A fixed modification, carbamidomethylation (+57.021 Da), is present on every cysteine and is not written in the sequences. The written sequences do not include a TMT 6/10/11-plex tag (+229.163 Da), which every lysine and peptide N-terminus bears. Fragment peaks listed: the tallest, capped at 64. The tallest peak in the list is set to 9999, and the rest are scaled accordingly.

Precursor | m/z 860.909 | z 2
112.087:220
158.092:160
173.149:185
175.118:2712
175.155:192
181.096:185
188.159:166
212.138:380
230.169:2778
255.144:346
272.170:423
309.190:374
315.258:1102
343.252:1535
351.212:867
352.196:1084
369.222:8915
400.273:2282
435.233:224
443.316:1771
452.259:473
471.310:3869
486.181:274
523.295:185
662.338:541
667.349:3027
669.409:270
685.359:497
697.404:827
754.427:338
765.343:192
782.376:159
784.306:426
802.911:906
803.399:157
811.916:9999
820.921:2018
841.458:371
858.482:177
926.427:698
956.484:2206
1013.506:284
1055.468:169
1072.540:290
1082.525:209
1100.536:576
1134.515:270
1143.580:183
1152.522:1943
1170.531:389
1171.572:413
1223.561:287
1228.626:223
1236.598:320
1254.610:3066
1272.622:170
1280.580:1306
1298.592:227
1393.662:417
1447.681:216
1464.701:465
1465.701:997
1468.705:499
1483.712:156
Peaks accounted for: 112.087 [Imm-R-NH3], 158.092 [y1-NH3], 175.118 [y1], 230.169 [cleaved tag], 255.144 [y2-NH3], 272.170 [y2], 315.258 [a1], 343.252 [b1], 351.212 [y3-H2O], 352.196 [y3-NH3], 369.222 [y3], 400.273 [b2], 443.316 [a3], 452.259 [y4-H3PO4], 471.310 [b3], 486.181 [int. PEGSD], 523.295 [y5-H3PO4], 667.349 [y7-H3PO4], 669.409 [a5], 697.404 [b5], 754.427 [b6], 782.376 [y8-H3PO4], 811.916 [p-H3PO4++], 841.458 [b7], 926.427 [y10-H3PO4], 956.484 [b8], 1013.506 [b9], 1055.468 [y11-H3PO4], 1072.540 [a10], 1082.525 [b10-H2O], 1100.536 [b10], 1143.580 [a11], 1152.522 [y12-H3PO4], 1171.572 [b11], 1223.561 [y13-H3PO4], 1254.610 [b12-H3PO4], 1280.580 [y14-H3PO4]
Suggested sequence: LGAPEGSDGSAT[+79.9663]PPR
Estimated confidence: 0.99
Other candidates: -
Modified residues: phosphorylation on T12
Molecular formula: C66[13C]4H115N19[15N]O28P
Monoisotopic mass: 1719.8032 Da
Explained intensity: 84%
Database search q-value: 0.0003
Measured neutral mass: 1719.803 Da
Order not fixed by the main ion series: P4-E5

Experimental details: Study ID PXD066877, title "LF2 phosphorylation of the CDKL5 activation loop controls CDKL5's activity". In terms of species, the sample is from Chlamydomonas reinhardtii. The study asks how the kinase CDKL5 (LF5) is activated by LF2 and how its loss changes cilia in Chlamydomonas. Purified flagella from wild type and lf5 mutant cells, along with CDKL5 mutant and rescued strains, were compared by TMT-labelled proteomics and phosphoproteomics. Each run holds a TMT mix of several strains. Flagella proteins separated by SDS-PAGE, in-gel trypsin digestion, TMT 6-plex labelling, high-pH reversed-phase fractionation (8 fractions) or Fe-NTA phosphopeptide enrichment; nanoLC C18 on Q Exactive Plus or Orbitrap Fusion. Conditions of this sample: method: TMT 6-plex, Q Exactive Plus. Proteolytic enzyme: trypsin. The fragmentation method was HCD.